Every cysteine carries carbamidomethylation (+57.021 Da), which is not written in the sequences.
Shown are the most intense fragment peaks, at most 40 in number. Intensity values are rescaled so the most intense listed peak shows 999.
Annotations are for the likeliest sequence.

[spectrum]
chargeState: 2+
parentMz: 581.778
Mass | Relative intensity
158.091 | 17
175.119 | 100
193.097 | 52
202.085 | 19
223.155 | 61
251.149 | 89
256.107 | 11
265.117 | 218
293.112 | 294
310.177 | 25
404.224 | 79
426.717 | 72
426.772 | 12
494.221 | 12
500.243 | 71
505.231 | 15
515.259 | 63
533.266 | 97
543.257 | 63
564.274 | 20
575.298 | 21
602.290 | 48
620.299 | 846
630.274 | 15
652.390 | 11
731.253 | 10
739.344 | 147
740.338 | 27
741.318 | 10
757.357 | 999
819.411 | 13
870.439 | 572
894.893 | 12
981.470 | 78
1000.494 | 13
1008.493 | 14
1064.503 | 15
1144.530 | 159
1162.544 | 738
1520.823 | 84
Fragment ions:
* 175.119 = y1
* 404.224 = y3
* 533.266 = y4
* 620.299 = y5
* 757.357 = y6
* 870.439 = y7
* 500.243 = y8²⁺
* 293.112 = b2
* 543.257 = b4
* 158.091 = y1-NH3
* 515.259 = y4-H2O
* 602.290 = y5-H2O
* 739.344 = y6-H2O
* 426.717 = y7-H2O²⁺
* 981.470 = y8-H2O
* 741.318 = b6-H2O
* 265.117 = a2
* 1162.544 = p
* 223.155 = LH-CO internal
* 251.149 = LH internal
Putative IDs:
1. YELHSETQR: 99%
Modifications: none
Backbone bonds with an ion: 7 of 8
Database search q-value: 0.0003
Protein: Laminin subunit alpha-5 (LAMA5, O15230)
Precursor neutral mass: 1161.541 Da
Order not fixed by the main ion series: T7-Q8

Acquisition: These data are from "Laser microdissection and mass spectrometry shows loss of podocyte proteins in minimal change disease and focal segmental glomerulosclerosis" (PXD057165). This one is from Homo sapiens. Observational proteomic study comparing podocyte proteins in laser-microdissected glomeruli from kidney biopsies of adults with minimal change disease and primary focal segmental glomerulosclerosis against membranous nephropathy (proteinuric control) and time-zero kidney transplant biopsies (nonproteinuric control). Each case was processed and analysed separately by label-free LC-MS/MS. Sample conditions: material: kidney glomeruli (laser-microdissected, FFPE biopsy); clinical group: primary focal segmental glomerulosclerosis. Proteins were subjected to digestion with trypsin. The instrument used was Q Exactive.